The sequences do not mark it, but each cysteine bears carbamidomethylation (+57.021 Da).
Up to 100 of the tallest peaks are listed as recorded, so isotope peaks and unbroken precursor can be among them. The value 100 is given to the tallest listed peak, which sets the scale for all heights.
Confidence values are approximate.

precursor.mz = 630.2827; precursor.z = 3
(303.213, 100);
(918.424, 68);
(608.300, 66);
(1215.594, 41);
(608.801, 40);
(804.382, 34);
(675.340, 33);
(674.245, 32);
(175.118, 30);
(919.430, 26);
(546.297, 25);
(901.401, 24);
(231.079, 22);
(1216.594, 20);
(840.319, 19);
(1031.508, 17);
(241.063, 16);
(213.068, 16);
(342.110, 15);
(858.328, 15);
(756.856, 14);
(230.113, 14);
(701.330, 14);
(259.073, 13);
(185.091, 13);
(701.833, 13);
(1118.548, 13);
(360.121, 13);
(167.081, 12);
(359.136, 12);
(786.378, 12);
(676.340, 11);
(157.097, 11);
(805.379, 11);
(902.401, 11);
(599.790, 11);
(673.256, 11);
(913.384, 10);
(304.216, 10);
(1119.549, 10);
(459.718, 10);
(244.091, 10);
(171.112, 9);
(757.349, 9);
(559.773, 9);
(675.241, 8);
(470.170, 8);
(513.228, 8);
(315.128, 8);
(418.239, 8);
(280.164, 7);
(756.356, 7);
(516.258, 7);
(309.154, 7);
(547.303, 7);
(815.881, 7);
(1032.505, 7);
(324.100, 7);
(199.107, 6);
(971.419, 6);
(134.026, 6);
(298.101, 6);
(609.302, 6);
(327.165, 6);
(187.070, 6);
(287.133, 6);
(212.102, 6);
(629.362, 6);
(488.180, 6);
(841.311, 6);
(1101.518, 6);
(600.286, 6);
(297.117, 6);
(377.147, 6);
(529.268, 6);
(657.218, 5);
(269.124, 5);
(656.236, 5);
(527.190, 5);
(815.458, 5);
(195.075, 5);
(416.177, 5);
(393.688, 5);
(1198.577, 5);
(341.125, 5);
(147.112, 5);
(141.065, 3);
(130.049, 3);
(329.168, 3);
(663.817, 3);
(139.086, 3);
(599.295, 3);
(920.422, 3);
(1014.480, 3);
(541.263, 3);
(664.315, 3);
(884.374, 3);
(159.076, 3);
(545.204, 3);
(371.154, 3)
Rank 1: CPTQ(+0.98)GEPSLNEEQDKR
Estimated confidence: low, 55%
Fragment assignments:
internal PS-CO	157.097
internal Q(+0.98)G-CO	159.076
internal PS-H2O	167.081
internal PT-CO	171.112
y1	175.118
internal PS	185.091
internal Q(+0.98)G	187.070
internal PT	199.107
internal NE	244.091
y2	303.213
y2 isotope	304.216
y5-H2O^2	329.168
b3-H2O	341.125
b3	359.136
internal GEPS	371.154
y6-H2O^2	393.688
y3	418.239
y7^2	459.718
b4-H2O	470.170
b4	488.180
y8^2	516.258
b5-H2O	527.190
y4-NH3	529.268
internal PSLNE	541.263
b5	545.204
y4	546.297
y4 isotope	547.303
y9^2	559.773
y10-H2O^2	599.295
y10-NH3^2	599.790
y10^2	608.300
y10^2 isotope	608.801
y10^2 2nd isotope	609.302
b6-H2O	656.236
b6-NH3	657.218
y11-H2O^2	663.817
y11-H2O^2 isotope	664.315
b6	674.245
y5	675.340
y5 isotope	676.340
y12^2	701.330
y12^2 isotope	701.833
y6-H2O	786.378
y6	804.382
y6 isotope	805.379
b8-H2O	840.319
b8	858.328
y7-NH3	901.401
y7-NH3 isotope	902.401
y7	918.424
y7 isotope	919.430
b9	971.419
y8-NH3	1014.480
y8	1031.508
y8 isotope	1032.505
y9-NH3	1101.518
y9	1118.548
y9 isotope	1119.549
y10-NH3	1198.577
y10	1215.594
y10 isotope	1216.594

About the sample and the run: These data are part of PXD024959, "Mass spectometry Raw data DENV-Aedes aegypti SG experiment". Species in the dataset: Aedes aegypti and Dengue virus. The study looks for Aedes aegypti salivary gland proteins that bind dengue virus particles. Sucrose-purified DENV2 virions were incubated with or without salivary gland extract, re-purified on a sucrose gradient and analysed by LC-MS/MS in three biological replicates. Candidate binders were then tested by RNAi in cells and mosquitoes. The proteins underwent trypsin digestion.